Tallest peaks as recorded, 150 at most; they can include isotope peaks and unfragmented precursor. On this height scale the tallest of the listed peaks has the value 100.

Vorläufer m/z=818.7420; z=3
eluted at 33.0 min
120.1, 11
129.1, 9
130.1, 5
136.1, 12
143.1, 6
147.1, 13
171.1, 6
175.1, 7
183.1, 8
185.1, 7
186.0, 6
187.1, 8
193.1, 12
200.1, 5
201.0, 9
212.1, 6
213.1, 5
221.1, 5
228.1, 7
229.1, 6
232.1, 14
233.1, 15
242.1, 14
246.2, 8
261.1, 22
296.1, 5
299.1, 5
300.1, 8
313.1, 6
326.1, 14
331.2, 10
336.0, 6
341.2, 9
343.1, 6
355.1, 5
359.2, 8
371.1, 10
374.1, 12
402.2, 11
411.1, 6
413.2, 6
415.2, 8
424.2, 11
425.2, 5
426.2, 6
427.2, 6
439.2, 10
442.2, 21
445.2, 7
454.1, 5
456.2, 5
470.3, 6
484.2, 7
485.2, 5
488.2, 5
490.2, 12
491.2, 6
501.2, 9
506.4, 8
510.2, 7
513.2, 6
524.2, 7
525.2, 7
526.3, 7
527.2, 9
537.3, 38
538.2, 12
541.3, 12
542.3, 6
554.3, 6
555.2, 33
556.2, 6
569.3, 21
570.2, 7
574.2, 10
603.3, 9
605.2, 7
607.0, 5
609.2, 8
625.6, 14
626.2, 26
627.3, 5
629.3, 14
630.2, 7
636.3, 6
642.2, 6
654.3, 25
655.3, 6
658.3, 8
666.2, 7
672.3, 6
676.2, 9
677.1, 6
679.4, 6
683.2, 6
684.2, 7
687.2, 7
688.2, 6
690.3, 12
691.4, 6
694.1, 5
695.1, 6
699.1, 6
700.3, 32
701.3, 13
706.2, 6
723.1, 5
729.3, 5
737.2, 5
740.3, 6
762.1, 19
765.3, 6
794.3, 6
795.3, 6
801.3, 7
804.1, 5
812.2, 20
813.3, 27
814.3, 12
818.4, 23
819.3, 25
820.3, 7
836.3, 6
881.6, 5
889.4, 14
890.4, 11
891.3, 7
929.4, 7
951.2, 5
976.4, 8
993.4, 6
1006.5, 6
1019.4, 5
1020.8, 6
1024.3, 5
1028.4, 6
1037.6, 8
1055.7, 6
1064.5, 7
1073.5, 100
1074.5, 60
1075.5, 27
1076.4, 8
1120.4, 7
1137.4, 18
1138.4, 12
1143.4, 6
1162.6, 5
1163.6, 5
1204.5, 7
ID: IGEDPNGEPNNLMPYIAQVAVGR
Confidence: 99%
Mods: none; Molecular formula: C106H168N30O35S; Monoisotopic mass: 2453.2009 Da; Mass error: +1.3 ppm; Matched intensity: 32%; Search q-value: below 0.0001; Protein's organism: Drosophila melanogaster
Annotated peaks: y1 at 175.1, y2 at 232.1, y3 at 331.2, y4 at 402.2, y5 at 501.2, y6 at 629.3, y7 at 700.3, y9 at 976.4, y10 at 1073.5, y10^2 at 537.3, y11 at 1204.5, b2 at 171.1, b3 at 300.1, b6 at 626.2, b7 at 683.2, b8 at 812.2, b11 at 1137.4, b11^2 at 569.3, b12^2 at 625.6, y3-18 at 313.1, b7-17 at 666.2, b8-18 at 794.3, immonium Y at 136.1, b6 isotope at 627.3, y6 isotope at 630.2, y7 isotope at 701.3, y10 isotope at 1074.5, b11 isotope at 1138.4

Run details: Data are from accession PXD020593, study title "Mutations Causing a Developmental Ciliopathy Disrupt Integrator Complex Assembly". The study's record names Drosophila melanogaster and Homo sapiens. Sample conditions: strain: S2. Cleavage enzyme: trypsin. MS/MS acquired on Orbitrap Fusion. Low-resolution MS/MS; allow 0.5 m/z on fragment masses.